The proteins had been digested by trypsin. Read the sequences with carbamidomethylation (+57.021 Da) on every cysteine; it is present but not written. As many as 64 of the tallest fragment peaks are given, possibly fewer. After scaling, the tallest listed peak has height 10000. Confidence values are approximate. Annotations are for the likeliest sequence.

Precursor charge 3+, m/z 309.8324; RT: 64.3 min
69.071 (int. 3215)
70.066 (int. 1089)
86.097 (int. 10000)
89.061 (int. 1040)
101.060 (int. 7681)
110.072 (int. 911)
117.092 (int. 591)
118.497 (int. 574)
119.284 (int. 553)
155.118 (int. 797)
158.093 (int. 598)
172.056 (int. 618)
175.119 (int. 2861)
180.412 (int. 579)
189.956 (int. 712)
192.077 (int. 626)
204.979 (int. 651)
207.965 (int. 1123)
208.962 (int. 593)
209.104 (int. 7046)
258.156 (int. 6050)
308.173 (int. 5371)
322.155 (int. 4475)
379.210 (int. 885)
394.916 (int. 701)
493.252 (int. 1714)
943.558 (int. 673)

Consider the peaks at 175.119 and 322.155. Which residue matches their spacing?
The difference is 147.036, which corresponds to methionine (M) with oxidation, residue mass 147.035.

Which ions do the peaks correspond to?
175.12 is y1+; 322.16 is y2+; 209.10 is b2+; 308.17 is b3+; 379.21 is b4+; 493.25 is b5+; 158.09 is y1-NH3+; 258.16 is y2-CH4SO+; 86.10 is imm. L/I; 110.07 is imm. H

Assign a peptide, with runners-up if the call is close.
AHVANIM[+15.9949]R
Est. probability: 0.99
Other candidates: none

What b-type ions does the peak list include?
b2, b3, b4 and b5.

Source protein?
Probable chromosome-partitioning protein ParB (parB, O25758, Helicobacter pylori), residues 160 to 167.

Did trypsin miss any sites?
Missed sites: 0.